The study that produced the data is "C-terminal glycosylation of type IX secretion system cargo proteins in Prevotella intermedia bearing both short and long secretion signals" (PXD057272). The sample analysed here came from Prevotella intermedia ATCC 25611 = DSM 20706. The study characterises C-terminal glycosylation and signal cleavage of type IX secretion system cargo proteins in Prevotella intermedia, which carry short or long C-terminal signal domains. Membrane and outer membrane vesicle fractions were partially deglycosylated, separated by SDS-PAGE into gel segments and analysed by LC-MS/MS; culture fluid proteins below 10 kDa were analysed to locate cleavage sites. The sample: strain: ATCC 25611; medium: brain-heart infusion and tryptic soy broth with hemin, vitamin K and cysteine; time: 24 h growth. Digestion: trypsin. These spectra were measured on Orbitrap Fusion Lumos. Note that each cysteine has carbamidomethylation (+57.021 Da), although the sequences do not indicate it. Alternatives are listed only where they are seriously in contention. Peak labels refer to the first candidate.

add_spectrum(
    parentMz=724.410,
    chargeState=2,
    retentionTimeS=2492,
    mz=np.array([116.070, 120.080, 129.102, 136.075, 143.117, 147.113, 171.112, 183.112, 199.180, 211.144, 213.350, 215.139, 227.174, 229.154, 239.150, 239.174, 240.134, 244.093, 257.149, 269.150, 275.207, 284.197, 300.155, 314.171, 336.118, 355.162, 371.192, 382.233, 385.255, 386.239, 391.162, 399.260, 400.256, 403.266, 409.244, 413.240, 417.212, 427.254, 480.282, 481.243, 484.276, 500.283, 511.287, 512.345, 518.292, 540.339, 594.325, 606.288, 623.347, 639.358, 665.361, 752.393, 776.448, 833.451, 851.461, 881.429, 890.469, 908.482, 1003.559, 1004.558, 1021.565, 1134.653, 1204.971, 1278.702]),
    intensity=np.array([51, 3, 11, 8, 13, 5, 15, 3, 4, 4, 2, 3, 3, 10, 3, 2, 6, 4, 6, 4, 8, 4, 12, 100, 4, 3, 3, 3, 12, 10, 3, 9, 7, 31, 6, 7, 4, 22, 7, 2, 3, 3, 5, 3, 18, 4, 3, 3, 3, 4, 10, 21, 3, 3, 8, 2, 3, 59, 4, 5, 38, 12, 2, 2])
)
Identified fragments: 147.113 -> y1 +K, 275.207 -> y2 +K, 403.266 -> y3 +Q, 518.292 -> y4 +D, 665.361 -> y5 +F, 752.393 -> y6 +S, 851.461 -> y7 +V, 908.482 -> y8 +G, 1021.565 -> y9 +I, 511.287 -> y9²⁺, 1134.653 -> y10 +I, 639.358 -> y11²⁺ +E(me), 171.112 -> b2 +GL, 314.171 -> b3 +E(me), 427.254 -> b4 +I, 540.339 -> b5 +I, 129.102 -> y1-H2O, 385.255 -> y3-H2O, 386.239 -> y3-NH3, 500.283 -> y4-H2O, 833.451 -> y7-H2O, 890.469 -> y8-H2O, 1003.559 -> y9-H2O, 409.244 -> b4-H2O, 143.117 -> a2, 399.260 -> a4, 512.345 -> a5, 199.180 -> II-CO internal, 227.174 -> II internal, 229.154 -> LE(me)-CO internal, 244.093 -> DQ internal, 257.149 -> LE(me) internal, 284.197 -> IIG internal, 391.162 -> FDQ internal, 120.080 -> F immonium, 1004.558 -> y9-H2O+i
Suggested sequence: GLE(me)IIGVSFDQKK [90%]
PTMs: methylation on E3
Molecular formula: C66H110N16O20
Monoisotopic mass: 1446.8082 Da
Intensity explained: 75%
Backbone bonds with an ion: 11 of 12
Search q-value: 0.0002
Precursor neutral mass: 1446.805 Da